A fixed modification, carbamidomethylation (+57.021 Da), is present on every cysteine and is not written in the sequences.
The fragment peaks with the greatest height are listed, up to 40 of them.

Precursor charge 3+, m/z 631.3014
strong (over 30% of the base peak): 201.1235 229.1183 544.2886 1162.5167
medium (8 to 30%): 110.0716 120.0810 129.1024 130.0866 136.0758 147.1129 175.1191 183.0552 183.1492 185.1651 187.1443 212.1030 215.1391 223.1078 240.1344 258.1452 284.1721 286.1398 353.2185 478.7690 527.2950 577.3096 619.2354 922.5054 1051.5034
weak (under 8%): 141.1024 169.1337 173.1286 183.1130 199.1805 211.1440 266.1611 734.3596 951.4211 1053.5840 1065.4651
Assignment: DLGVTLMPNYEDPYHK
Certainty: 0.99
Formula: C85H126N20O27S; Calculated mass: 1890.8822 Da; Mass error: +0.1 ppm; Share of listed intensity explained: 68%; Bond coverage: 8 of 15; Protein match: Glycosyltransferase 25 family member (LOC118268338, A0A9R0D397); Organism: Spodoptera frugiperda; Precursor neutral mass: 1890.882 Da; Order not shown by the fragments: D1-L2, V4-M7, Y10-D12, P13-Y14
Marked peaks: 110.0716 (imm H), 129.1024 (y1-H2O), 130.0866 (y1-NH3), 136.0758 (imm Y), 147.1129 (y1), 187.1443 (internal TL-CO), 201.1235 (a2), 212.1030 (internal PN), 215.1391 (internal TL), 229.1183 (b2), 258.1452 (a3), 266.1611 (y2-H2O), 284.1721 (y2), 286.1398 (b3), 544.2886 (y4), 619.2354 (internal PNYED), 951.4211 (y7), 1065.4651 (y8), 1162.5167 (y9)

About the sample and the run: Species listed for the study: Spodoptera frugiperda and Trichoplusia ni. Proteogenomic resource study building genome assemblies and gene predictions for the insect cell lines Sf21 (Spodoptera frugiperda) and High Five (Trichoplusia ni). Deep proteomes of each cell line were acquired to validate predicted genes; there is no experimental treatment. Sample conditions: strain: Sf21; material: cells; extract: tryptic peptides, high pH reversed-phase prefractionated; method: MaxQuant Andromeda peak list, HCD FTMS. Protease for the digest: trypsin. Charge deconvolution was applied to those fragments whose charge was readable.